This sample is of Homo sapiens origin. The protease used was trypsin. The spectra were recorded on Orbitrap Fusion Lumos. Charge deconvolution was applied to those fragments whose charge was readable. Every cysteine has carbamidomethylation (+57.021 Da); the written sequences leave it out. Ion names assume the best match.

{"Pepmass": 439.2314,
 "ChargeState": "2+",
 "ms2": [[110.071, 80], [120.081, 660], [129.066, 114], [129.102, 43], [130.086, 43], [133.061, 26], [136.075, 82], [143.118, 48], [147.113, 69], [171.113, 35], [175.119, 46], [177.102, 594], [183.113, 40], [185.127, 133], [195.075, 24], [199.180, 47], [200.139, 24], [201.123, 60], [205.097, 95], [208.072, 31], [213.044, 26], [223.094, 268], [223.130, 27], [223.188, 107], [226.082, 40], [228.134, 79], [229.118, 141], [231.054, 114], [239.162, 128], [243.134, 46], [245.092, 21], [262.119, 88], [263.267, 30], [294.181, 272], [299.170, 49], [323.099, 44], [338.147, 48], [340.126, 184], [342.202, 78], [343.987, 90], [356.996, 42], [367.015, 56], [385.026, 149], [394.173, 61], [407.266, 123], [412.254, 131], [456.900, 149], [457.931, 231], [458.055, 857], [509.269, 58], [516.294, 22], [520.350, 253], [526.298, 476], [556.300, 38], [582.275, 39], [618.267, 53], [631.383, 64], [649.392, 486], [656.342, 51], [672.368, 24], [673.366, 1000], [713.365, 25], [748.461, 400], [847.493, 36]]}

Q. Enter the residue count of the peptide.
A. Number of residues: 7.

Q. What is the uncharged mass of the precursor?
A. In daltons, 876.448, from (m/z − 1.00728) × 2.

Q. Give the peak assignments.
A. 120.081 -> immonium F | 177.102 -> a2 | 185.127 -> y1 | 205.097 -> b2 | 299.170 -> y2 | 412.254 -> y3 | 509.269 -> y4-NH3 | 526.298 -> y4 | 656.342 -> y5-NH3 | 673.366 -> y5

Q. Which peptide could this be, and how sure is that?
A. GFFNLNR[+10.0083]
Reliability: firm